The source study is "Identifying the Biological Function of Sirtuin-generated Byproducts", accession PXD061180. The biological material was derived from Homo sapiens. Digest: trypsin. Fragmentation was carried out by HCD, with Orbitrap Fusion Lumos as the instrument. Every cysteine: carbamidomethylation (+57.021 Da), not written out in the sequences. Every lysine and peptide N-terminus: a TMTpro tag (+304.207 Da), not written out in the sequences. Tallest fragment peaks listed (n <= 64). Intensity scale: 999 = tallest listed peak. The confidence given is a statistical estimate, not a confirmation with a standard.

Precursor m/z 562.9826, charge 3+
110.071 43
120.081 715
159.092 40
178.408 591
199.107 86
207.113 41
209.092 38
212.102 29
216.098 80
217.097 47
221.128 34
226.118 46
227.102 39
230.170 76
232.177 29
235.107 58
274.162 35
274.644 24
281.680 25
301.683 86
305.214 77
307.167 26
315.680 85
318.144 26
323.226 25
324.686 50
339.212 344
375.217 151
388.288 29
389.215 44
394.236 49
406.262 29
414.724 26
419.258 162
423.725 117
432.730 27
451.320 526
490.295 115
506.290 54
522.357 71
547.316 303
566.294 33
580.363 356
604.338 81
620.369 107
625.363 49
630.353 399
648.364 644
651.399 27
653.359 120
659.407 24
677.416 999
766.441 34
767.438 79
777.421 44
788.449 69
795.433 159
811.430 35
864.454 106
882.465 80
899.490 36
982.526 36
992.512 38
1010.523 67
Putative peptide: NAGTFSQPEK
Est. probability: 99%
Mods: only the fixed ones
Elemental formula: C62[13C]14H121N15[15N]4O23
Calculated monoisotopic mass: 1685.9234 Da
Error: +1.5 ppm
Explained intensity: 73%
Bond coverage: 9 of 9
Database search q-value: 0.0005
Source protein: Mitotic checkpoint protein BUB3 (BUB3, O43684)
Position in protein: 130-139
Organism: Homo sapiens
Neutral mass: 1685.926 Da
Termini: one end was not made by the enzyme
Residues whose order the peaks leave open: none
Identified fragments: 120.081 = imm F, 199.107 = PE-28 internal, 207.113 = FS-28 internal, 209.092 = PE-18 internal, 216.098 = SQ internal, 217.097 = FS-18 internal, 226.118 = QP internal, 227.102 = PE internal, 235.107 = FS internal, 281.680 = y2-18^2, 305.214 = cleaved tag, 339.212 = y3^2, 394.236 = y4-18^2, 419.258 = b1, 451.320 = y1, 490.295 = b2, 547.316 = b3, 580.363 = y2, 620.369 = a4, 630.353 = b4-18, 648.364 = b4, 659.407 = y3-18, 677.416 = y3, 767.438 = a5, 777.421 = b5-18, 788.449 = y4-17, 795.433 = b5, 864.454 = b6-18, 882.465 = b6, 982.526 = a7, 992.512 = b7-18, 1010.523 = b7